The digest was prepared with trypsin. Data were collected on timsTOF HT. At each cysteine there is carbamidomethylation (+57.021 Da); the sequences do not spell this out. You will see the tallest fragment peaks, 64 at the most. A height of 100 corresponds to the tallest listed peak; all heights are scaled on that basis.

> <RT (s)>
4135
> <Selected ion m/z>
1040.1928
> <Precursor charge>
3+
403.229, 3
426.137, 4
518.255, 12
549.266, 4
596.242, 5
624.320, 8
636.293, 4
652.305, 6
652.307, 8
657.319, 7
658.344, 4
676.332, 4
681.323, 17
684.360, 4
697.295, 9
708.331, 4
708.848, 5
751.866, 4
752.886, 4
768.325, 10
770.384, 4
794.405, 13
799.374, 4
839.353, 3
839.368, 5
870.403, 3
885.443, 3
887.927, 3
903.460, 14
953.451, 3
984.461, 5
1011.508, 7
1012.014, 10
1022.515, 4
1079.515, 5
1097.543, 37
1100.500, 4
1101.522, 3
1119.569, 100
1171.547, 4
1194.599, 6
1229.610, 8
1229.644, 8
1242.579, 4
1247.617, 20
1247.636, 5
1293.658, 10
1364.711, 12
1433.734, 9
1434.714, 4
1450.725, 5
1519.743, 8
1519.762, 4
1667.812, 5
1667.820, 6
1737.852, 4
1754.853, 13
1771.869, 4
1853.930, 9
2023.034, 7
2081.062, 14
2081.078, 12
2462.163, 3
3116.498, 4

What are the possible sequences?
AGFYGGVFANIPVASSFSVQPEVLYN(deam)GAGAK (confidence 98%)

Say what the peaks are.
[(403.229, "y5"), (518.255, "y6"), (624.320, "y12^2+"), (652.307, "b7"), (681.323, "y7"), (708.848, "y14-NH3^2+"), (794.405, "y8"), (799.374, "b8"), (870.403, "b9"), (984.461, "b10"), (1011.508, "y20^2+"), (1012.014, "y20^2+ 13C"), (1022.515, "y10"), (1079.515, "b11-H2O"), (1097.543, "b11"), (1119.569, "y11"), (1194.599, "b12"), (1229.610, "y12-H2O"), (1247.617, "y12"), (1293.658, "b13"), (1364.711, "b14"), (1433.734, "y14"), (1434.714, "b15-NH3"), (1667.820, "y16"), (1737.852, "y17-NH3"), (1754.853, "y17"), (1853.930, "b19-H2O")]